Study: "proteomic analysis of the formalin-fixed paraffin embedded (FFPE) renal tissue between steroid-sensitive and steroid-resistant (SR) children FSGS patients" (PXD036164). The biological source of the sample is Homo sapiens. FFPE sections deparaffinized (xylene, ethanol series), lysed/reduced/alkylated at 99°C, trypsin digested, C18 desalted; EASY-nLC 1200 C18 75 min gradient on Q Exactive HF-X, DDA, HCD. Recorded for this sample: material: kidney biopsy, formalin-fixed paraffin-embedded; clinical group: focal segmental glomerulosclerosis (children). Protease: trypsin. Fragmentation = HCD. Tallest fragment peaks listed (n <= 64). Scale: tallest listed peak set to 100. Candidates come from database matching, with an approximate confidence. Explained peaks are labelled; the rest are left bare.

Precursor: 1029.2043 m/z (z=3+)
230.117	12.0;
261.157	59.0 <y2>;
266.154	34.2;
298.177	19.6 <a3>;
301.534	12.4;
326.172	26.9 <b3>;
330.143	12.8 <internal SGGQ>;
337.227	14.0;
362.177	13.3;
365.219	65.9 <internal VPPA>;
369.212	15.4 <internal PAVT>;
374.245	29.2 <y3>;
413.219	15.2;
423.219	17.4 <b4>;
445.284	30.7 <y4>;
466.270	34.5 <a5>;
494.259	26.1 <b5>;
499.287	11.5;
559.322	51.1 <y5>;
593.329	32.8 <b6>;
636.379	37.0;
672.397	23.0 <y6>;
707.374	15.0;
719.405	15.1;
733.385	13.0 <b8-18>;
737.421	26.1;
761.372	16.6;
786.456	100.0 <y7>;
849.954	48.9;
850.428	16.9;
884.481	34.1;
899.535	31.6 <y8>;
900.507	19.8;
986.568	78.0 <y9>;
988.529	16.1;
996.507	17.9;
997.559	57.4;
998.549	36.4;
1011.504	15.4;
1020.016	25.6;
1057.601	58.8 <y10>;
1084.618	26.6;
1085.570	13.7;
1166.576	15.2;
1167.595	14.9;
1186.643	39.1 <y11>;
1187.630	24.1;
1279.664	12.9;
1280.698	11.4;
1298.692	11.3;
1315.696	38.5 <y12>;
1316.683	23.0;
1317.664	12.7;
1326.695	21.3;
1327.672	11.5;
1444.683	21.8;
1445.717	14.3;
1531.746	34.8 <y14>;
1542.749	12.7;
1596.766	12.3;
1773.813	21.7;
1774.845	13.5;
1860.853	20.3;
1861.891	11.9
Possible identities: {"(fo)-TVPPAVTGITFLSGGQSEEEASINLNAINK": 0.75}
Neutral mass: 3084.591 Da